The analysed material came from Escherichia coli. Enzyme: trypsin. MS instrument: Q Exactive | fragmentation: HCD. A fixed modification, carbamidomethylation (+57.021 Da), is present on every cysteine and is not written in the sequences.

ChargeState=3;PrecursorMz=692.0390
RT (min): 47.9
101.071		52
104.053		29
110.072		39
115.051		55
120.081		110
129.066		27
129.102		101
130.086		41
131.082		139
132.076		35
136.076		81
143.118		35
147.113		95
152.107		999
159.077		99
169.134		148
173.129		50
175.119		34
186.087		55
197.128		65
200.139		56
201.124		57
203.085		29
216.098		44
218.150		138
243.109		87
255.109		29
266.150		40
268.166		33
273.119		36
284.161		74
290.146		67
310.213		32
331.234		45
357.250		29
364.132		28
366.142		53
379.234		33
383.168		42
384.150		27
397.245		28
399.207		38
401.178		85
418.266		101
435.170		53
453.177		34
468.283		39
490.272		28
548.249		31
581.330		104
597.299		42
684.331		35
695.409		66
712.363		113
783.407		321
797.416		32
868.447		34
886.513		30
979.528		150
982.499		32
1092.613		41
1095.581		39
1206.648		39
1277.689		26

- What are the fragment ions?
  y1: 147.113
y2: 218.150
y3: 331.234
y4: 418.266
y5: 581.330
y6: 712.363
y7: 783.407
y8: 979.528
y8++: 490.272
y9: 1092.613
y10: 1206.648
y11: 1277.689
b2: 159.077
b3: 216.098
b4: 273.119
b5: 401.178
b7: 597.299
b8: 684.331
b9: 797.416
b10: 868.447
b11: 982.499
b12: 1095.581
y1-H2O: 129.102
y1-NH3: 130.086
y2-H2O: 200.139
y2-NH3: 201.124
b4-H2O: 255.109
b5-H2O: 383.168
b5-NH3: 384.150
a2: 131.082
int GG: 115.051
int AG: 129.066
int PV-CO: 169.134
int GQ: 186.087
int PV: 197.128
int AM: 203.085
int GGQ: 243.109
int PVS-H2O: 266.150
int K[Crotonyl]A: 268.166
int PVS: 284.161
int LK[Crotonyl]: 310.213
int PVSL: 397.245
int K[Crotonyl]AM: 399.207
int AMYS: 453.177
int PVSLA: 468.283
Imm-Q: 101.071
Imm-M: 104.053
Imm-Y: 136.076

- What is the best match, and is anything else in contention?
    SAGGQPVSLANLK[Crotonyl]AMYSIAK (prob. 90%)

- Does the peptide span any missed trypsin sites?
  No missed cleavages.